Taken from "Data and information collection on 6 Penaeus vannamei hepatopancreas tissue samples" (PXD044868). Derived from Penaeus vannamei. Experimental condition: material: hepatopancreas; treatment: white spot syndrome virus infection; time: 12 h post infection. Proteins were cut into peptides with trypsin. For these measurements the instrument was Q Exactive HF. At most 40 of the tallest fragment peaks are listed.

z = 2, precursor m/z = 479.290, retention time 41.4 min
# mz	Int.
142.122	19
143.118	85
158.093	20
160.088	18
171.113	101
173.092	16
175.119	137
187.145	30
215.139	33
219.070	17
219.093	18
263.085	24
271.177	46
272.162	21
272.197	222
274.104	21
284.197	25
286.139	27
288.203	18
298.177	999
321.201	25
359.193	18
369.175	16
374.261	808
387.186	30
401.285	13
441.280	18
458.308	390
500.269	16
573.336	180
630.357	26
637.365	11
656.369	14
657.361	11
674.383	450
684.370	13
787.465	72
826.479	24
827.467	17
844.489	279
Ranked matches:
* LGITDGLIR - 0.99
PTMs: none | Molecular formula: C42H76N12O13 | Bond coverage: 8 of 8 | Protein: cystathionine gamma-lyase (C7M84_006448, A0A423TEZ4) | Position in protein: 350-358 | Species: Penaeus vannamei | Neutral mass: 956.565 Da | Order taken from the database: none
Ion assignments: 175.119 = y1; 288.203 = y2; 401.285 = y3; 458.308 = y4; 573.336 = y5; 674.383 = y6; 787.465 = y7; 844.489 = y8; 171.113 = b2; 284.197 = b3; 500.269 = b5; 158.093 = y1-NH3; 271.177 = y2-NH3; 441.280 = y4-NH3; 656.369 = y6-H2O; 657.361 = y6-NH3; 826.479 = y8-H2O; 827.467 = y8-NH3; 143.118 = a2; 187.145 = internal-IT-CO; 215.139 = internal-IT; 272.162 = internal-GIT; 274.104 = internal-TDG; 286.139 = internal-DGL; 387.186 = internal-GITD